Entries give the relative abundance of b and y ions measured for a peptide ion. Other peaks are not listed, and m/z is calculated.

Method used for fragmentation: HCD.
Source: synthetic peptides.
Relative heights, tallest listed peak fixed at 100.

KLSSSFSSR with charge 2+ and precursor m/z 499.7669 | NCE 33
175.12/5 = y1
242.19/6 = b2
262.15/1 = y2
329.22/2 = b3
349.18/2 = y3
496.25/3 = y4
503.28/1 = b5
583.28/6 = y5
670.32/14 = y6
757.35/100 = y7
870.43/49 = y8

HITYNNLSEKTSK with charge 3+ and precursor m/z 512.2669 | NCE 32
147.11/9 = y1
232.15/1 = y4(2+)
234.14/9 = y2
251.15/35 = b2
315.16/3 = b5(2+)
335.19/19 = y3
340.18/8 = y6(2+)
352.20/18 = b3
372.18/8 = b6(2+)
396.73/5 = y7(2+)
428.72/1 = b7(2+)
453.75/2 = y8(2+)
463.29/12 = y4
472.24/2 = b8(2+)
510.77/3 = y9(2+)
515.26/20 = b4
592.33/18 = y5
629.30/42 = b5
642.83/16 = y11(2+)
651.33/2 = b11(2+)
679.36/100 = y6
694.84/2 = b12(2+)
699.37/5 = y12(2+)
743.35/64 = b6
792.45/14 = y7
856.43/2 = b7
906.49/6 = y8
1020.53/6 = y9
1072.51/2 = b9
1183.60/2 = y10

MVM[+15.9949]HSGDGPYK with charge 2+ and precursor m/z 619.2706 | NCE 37
147.11/48 = y1
231.12/44 = b2
310.18/12 = y2
378.15/22 = b3
407.23/15 = y3
430.70/38 = y8(2+)
464.25/97 = y4
504.22/22 = y9(2+)
515.21/5 = b4
553.75/4 = y10(2+)
579.28/11 = y5
602.24/3 = b5
636.30/42 = y6
723.33/100 = y7
774.29/14 = b7
831.31/27 = b8
860.39/75 = y8
1007.43/16 = y9

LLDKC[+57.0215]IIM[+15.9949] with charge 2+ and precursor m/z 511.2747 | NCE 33
166.05/100 = y1
227.18/20 = b2
279.14/32 = y2
315.67/1 = b5(2+)
342.20/6 = b3
392.22/3 = y3
470.30/9 = b4
552.25/6 = y4
630.33/54 = b5
680.35/6 = y5
743.41/27 = b6
795.37/25 = y6
856.50/2 = b7
908.46/9 = y7

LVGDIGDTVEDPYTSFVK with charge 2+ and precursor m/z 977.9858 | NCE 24
147.11/23 = y1
213.16/19 = b2
393.25/11 = y3
480.28/30 = y4
498.29/26 = b5
581.33/16 = y5
670.34/24 = b7
771.39/19 = b8
841.45/99 = y7
870.46/29 = b9
921.44/25 = y17(2+)
956.47/52 = y8
1085.52/100 = y9
1114.53/32 = b11
1184.58/50 = y10
1285.63/44 = y11
1400.66/23 = y12
1457.68/32 = y13

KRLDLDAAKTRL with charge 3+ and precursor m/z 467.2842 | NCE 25
132.10/2 = y1
257.16/3 = b4(2+)
259.18/12 = y4(2+)
285.20/1 = b2
288.20/1 = y2
294.70/17 = y5(2+)
313.70/2 = b5(2+)
330.21/100 = y6(2+)
371.22/19 = b6(2+)
387.73/11 = y7(2+)
389.25/29 = y3
406.73/21 = b7(2+)
442.25/15 = b8(2+)
444.27/42 = y8(2+)
506.30/9 = b9(2+)
513.31/26 = b4
517.35/38 = y4
556.82/1 = b10(2+)
558.32/6 = y10(2+)
588.38/23 = y5
626.40/5 = b5
659.42/13 = y6
741.43/54 = b6
774.45/4 = y7
812.46/11 = b7
883.50/10 = b8